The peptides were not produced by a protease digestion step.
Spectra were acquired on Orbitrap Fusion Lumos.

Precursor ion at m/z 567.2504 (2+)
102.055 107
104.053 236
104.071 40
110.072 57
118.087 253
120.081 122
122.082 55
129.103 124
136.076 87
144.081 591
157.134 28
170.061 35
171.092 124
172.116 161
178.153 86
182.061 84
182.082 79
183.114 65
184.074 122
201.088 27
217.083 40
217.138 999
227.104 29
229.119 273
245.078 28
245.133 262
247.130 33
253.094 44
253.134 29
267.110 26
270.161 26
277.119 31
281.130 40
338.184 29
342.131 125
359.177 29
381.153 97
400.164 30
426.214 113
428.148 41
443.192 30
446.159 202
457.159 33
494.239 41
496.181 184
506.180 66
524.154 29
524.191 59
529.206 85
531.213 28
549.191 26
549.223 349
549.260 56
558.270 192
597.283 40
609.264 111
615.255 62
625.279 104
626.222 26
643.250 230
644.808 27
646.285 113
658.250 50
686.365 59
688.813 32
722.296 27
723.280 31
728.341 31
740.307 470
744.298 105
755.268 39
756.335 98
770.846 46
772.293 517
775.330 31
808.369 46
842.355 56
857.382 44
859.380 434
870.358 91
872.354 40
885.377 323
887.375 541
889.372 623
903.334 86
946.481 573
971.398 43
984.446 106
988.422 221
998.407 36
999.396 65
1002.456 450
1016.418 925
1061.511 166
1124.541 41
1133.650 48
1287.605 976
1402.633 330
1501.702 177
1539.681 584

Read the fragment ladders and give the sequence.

Precursor m/z 567.2504 at 2+ works out to 1132.486 Da neutral mass.

y-ion ladder, read starting at the C-terminus, from H2O plus a proton (19.018):
y1 118.087: +99.069 = V
y2 247.130: +129.043 = E
y? 646.285: +399.155 = a gap, not read here
y? 775.330: +129.045 = E
y? 889.372: +114.042 = N
y? 1002.456: +113.084 = L/I
Subtract the last y ion from the whole peptide (MH+): 131.04 = M

The b ladder begins at 1.007 (a proton) and is read from the N-terminus:
b2 245.133: +244.126 = possibly F + P, or L/I + M
b3 359.177: +114.044 = N
b5 625.279: +266.102 = possibly E + H
b6 740.307: +115.028 = D
b7 887.375: +147.068 = F
b8 1016.418: +129.043 = E
From the final b ion to the whole peptide (MH+ minus water): 99.06 = V

b 625.279 plus y 646.285 differs from the neutral mass plus two protons by 137.06 = H

MLNEHDFEV, calculated mass 1132.486 Da, is the peptide that was matched. The ladders do not distinguish L from I.

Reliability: 99%
Peak assignments:
| m/z | ion |
|---|---|
| 217.138 | a2 |
| 1016.418 | b8 |
| 889.372 | y7 |
| 887.375 | b7 |
| 740.307 | b6 |
| 1002.456 | y8 |
| 859.380 | a7 |
| 229.119 | y2-H2O |
| 245.133 | b2 |
| 118.087 | y1 |
| 104.053 | M immonium |
| 988.422 | a8 |
| 496.181 | int(NEHD) |
| 120.081 | F immonium |
| 646.285 | y5 |
| 102.055 | E immonium |
| 984.446 | y8-H2O |
| 625.279 | b5 |
| 381.153 | int(NEH) |
| 529.206 | int(EHDF) |
| 999.396 | b8-NH3 |
| 110.072 | H immonium |
| 494.239 | int(LNEH) |
| 597.283 | a5 |
| 872.354 | y7-NH3 |
| 998.407 | b8-H2O |
| 247.130 | y2 |
| 775.330 | y6 |
| 723.280 | b6-NH3 |
| 400.164 | int(HDF) |
| 359.177 | b3 |
| 722.296 | b6-H2O |